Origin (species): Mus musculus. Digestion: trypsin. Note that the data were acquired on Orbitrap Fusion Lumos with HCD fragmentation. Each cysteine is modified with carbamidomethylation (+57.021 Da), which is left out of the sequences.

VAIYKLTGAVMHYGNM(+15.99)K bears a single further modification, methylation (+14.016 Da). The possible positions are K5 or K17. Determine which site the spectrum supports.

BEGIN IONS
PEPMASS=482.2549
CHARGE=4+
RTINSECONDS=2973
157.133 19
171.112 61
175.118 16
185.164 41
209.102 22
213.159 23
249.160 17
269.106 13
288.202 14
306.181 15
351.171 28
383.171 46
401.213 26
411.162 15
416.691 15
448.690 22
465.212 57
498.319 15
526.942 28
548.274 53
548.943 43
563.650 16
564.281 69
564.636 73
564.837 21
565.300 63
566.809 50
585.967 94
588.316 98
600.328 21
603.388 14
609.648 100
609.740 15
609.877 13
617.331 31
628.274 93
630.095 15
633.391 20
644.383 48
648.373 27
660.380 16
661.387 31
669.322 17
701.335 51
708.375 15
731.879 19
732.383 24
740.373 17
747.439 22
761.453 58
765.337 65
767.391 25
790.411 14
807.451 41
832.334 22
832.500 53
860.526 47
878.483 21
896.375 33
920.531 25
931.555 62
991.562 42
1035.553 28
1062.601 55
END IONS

The evidence from y5 at 628.274, y6 at 765.337 and b9 at 931.555 fits K5 and not K17. The peptide is VAIYK(+14.02)LTGAVMHYGNM(+15.99)K; the site is K5.

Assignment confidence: 0.85
Peak assignments: 609.648 = y16^3+ | 585.967 = y15^3+ | 628.274 = y5 | 564.281 = y5-CH4SO | 765.337 = y6 | 931.555 = b9 | 171.112 = b2 | 465.212 = y4 | 548.274 = y14^3+ | 701.335 = y6-CH4SO | 860.526 = b8 | 383.171 = y6^2+ | 896.375 = y7 | 351.171 = y6-CH4SO^2+ | 401.213 = y4-CH4SO | 448.690 = y7^2+ | 740.373 = y13^2+ | 669.322 = y12^2+ | 416.691 = y7-CH4SO^2+ | 708.375 = y13-CH4SO^2+